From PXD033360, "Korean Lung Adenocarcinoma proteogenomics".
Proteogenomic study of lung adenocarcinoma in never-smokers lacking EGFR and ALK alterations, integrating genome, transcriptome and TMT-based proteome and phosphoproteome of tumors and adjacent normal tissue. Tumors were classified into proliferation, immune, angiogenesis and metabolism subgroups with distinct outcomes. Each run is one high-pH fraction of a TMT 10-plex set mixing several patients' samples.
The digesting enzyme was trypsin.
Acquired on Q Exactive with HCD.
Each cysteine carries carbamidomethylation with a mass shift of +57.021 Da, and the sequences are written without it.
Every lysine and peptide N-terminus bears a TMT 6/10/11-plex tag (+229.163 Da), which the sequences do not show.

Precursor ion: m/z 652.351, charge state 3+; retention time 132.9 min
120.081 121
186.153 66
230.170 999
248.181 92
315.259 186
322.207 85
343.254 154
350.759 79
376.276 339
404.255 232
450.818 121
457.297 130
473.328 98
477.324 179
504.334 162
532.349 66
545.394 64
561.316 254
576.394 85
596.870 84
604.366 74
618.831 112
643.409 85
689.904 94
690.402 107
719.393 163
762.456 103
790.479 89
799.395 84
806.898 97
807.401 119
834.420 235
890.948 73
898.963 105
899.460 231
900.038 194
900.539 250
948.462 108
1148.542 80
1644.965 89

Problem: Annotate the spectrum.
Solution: y1 376.276 | y2 504.334 | y4++ 404.255 | y7++ 561.316 | y8++ 618.831 | y11++ 806.898 | b1 343.254 | b2 457.297 | b3 604.366 | b4 719.393 | b5 834.420 | b6 948.462 | b8 1148.542 | y3-NH3 643.409 | y3-NH3++ 322.207 | y4-NH3 790.479 | a1 315.259 | F immonium 120.081 | intact tag 230.170 | y11++ M+1 807.401

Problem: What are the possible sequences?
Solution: {"INFDDNAEFRQK": "99%"}

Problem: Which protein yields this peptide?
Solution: Succinate--CoA ligase [GDP-forming] subunit beta, mitochondrial (SUCLG2, Q96I99), residues 260 to 271.

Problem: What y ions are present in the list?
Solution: y1, y2, y4, y7, y8 and y11.